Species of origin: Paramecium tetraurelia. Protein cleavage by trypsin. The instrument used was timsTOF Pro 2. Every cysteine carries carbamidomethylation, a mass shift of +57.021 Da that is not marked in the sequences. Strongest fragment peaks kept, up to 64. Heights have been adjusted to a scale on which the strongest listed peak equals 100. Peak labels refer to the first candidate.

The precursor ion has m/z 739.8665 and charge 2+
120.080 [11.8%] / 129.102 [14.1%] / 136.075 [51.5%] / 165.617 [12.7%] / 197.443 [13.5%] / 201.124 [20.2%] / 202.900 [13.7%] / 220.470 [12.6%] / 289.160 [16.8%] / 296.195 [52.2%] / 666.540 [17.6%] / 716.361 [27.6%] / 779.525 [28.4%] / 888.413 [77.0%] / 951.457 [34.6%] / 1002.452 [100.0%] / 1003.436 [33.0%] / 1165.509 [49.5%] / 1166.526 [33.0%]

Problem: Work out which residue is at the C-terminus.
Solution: R = arginine.

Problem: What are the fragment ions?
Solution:
y2 +NR	289.160
y6	716.361
y8 +GD	888.413
y9 +N	1002.452
y10 +Y	1165.509
b2 +LS	201.124
b3-H2O	296.195
immonium Y	136.075

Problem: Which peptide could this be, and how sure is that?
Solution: LSLYNGDLNAENR
Estimated confidence: 0.99

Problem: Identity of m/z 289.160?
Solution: The ion y2 gives the peak at m/z 289.160; it corresponds to the last 2 residues (NR), charge 1+.

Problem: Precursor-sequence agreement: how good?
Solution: The calculated m/z equals 739.8653; accordingly, the error equals +1.6 ppm.